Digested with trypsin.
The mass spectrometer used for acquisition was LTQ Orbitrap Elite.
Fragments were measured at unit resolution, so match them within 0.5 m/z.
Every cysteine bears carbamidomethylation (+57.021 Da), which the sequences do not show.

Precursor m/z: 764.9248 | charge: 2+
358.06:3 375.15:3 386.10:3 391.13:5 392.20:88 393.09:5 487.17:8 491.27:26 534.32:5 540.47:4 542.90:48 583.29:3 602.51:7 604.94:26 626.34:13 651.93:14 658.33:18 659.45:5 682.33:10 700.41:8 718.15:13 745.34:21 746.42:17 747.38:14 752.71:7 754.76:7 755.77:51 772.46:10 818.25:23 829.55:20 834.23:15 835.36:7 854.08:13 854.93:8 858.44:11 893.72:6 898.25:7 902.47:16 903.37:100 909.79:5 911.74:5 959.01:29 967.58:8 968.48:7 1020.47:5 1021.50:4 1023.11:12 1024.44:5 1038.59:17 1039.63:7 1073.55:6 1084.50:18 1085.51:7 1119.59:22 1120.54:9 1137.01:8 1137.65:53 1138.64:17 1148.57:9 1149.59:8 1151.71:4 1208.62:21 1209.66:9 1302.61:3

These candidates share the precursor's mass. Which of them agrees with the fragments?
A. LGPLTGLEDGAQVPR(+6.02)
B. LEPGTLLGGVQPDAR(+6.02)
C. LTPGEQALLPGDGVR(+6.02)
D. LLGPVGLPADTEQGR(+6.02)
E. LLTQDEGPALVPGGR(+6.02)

Choose E, LLTQDEGPALVPGGR(+6.02). The matched b and y ions number 4 for A, 1 for B, 4 for C, 5 for D and 12 for E.

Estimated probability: 0.99
Fragment ions:
y4	392.20
b11	1137.65
prec-18(2+)	755.77
y5	491.27
b11-18	1119.59
y9	829.55
y7-17	658.33
b11 iso1	1138.64
b10	1038.59
y13(2+)	651.93
b6-18	682.33
y8	772.46
b11-18 iso1	1120.54
b6	700.41
b10 iso1	1039.63
y11	1073.55
y7-17 iso1	659.45
b10-18	1020.47
y4 iso1	393.09
y4-17	375.15
y13	1302.61